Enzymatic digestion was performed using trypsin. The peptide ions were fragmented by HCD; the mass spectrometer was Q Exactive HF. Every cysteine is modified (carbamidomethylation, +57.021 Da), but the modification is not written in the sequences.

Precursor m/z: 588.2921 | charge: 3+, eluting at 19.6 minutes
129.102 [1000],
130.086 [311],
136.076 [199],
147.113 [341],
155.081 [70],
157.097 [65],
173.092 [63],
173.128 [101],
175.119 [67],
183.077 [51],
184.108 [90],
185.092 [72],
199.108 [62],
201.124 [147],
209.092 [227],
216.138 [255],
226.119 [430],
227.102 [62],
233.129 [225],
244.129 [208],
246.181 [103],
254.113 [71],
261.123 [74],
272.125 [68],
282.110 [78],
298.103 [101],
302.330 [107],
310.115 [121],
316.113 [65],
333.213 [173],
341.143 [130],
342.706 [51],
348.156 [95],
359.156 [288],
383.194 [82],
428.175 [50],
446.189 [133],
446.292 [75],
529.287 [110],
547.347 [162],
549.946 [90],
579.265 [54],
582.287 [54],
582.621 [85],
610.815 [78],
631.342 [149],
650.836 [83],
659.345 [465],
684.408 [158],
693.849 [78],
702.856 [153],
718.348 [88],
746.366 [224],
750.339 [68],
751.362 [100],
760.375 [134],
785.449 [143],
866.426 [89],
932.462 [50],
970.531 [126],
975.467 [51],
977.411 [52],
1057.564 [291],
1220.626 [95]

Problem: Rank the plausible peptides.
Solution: DKDSPYSGQTHTISVK, 0.99

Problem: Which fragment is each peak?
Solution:
ion	m/z
y1-H2O	129.102
y12(2+)	659.345
b2-H2O	226.119
y1	147.113
y1-NH3	130.086
y10	1057.564
b3	359.156
a2	216.138
internal-PY-CO	233.129
b2	244.129
Imm-Y	136.076
y3	333.213
y5	547.347
y6	684.408
y13(2+)	702.856
internal-IS	201.124
y7	785.449
y14(2+)	760.375
b4	446.189
b3-H2O	341.143
y9	970.531
y10(2+)	529.287
y2	246.181
internal-IS-CO	173.128
y14-H2O(2+)	751.362
internal-SPY	348.156
y11	1220.626
y15(3+)	549.946
p-NH3(3+)	582.621
y12-NH3(2+)	650.836
y13-H2O(2+)	693.849
y11(2+)	610.815
y4	446.292
internal-PY	261.123
internal-SP	185.092
b5(2+)	272.125
b14-H2O(2+)	750.339
internal-SP-CO	157.097
b2-NH3	227.102
p-H2O(3+)	582.287
y6(2+)	342.706
b4-H2O	428.175